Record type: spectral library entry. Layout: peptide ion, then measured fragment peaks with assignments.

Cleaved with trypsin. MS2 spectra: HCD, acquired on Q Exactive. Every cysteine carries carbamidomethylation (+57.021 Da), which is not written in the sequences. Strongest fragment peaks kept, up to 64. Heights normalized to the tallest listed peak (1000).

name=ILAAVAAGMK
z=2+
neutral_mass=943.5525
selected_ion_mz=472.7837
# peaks
120.0811 587
128.1072 111
129.1026 612 (y1-H2O)
130.0656 138
130.0867 212 (y1-NH3)
131.1178 92
136.0760 684
141.1021 72
143.1178 151
147.1131 373 (y1)
157.0970 79
157.1336 185
158.0920 139
159.0917 154
169.1338 106
170.0602 105
171.1128 228
173.1288 1000
175.1192 450
181.0965 104
185.0922 76
185.1288 147
185.1654 75
186.0875 91
197.1286 110
199.1085 123
199.1807 752 (a2)
201.1236 273
204.1342 73
217.1362 113
227.1758 281 (b2)
242.1496 212 (int(AAV))
255.1452 116
258.1455 79
259.1552 103
272.1723 180
278.1529 80 (y2)
284.1687 83
313.1870 109 (int(AAVA))
335.1747 197 (y3)
338.1834 224
406.2130 254 (y4)
441.2459 81
444.2341 114
460.2895 72
477.2494 254 (y5)
498.2685 83
517.2734 94
537.2764 112
545.3068 73
559.2615 76
576.3200 154 (y6)
645.3345 109
646.3512 321
648.3458 91
659.3934 72
704.3760 135
718.3920 634 (y8)
723.3553 156
745.4214 258
747.3856 74
794.3969 175
831.4779 101 (y9)
832.4684 79
How sure: high

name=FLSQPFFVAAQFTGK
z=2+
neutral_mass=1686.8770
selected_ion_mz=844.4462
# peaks
120.0811 964 (imm F)
126.0914 40
129.1025 85 (y1-H2O)
130.0865 41 (y1-NH3)
136.0759 69
147.1130 60 (y1)
181.0609 63
185.1650 58
198.0871 49 (int(SQ-H2O))
199.0713 33
200.1030 32 (int(AQ))
201.1234 47 (int(LS))
204.1345 97 (y2)
213.1600 37
216.0980 166 (int(SQ))
217.1338 239 (int(PF-CO))
226.1186 105 (int(QP))
233.1649 1000 (a2)
245.1287 259 (int(PF))
261.1599 630 (b2)
267.1494 50 (int(FF-CO))
271.1402 49 (int(AAQ))
295.1435 47 (int(FF))
305.1821 126 (y3)
311.1723 54
330.1814 104 (b3-H2O)
339.1661 47
347.2084 99
348.1907 103 (b3)
365.2183 74
392.1967 235 (int(PFF))
442.2098 30
452.2503 151 (y4)
458.2405 43 (b4-H2O)
463.2785 52
475.2334 42
476.2473 30 (b4)
482.2609 39
491.2667 116 (int(PFFV))
503.2283 36
517.2786 34
562.3029 136 (y5-H2O)
563.2891 91
580.3099 118 (y5)
602.2994 29
633.3408 97 (y6-H2O)
650.3728 33
651.3473 200 (y6)
722.3836 307 (y7)
726.3875 34
761.3983 80
783.4059 62
821.4513 169 (y8)
850.3957 29
908.4708 48
968.5206 181 (y9)
1003.4867 92
1062.5487 36
1115.5892 88 (y10)
1134.5297 82
1194.6373 30 (y11-H2O)
1195.6238 35 (y11-NH3)
1212.6420 493 (y11)
1427.7300 39 (y13)
How sure: high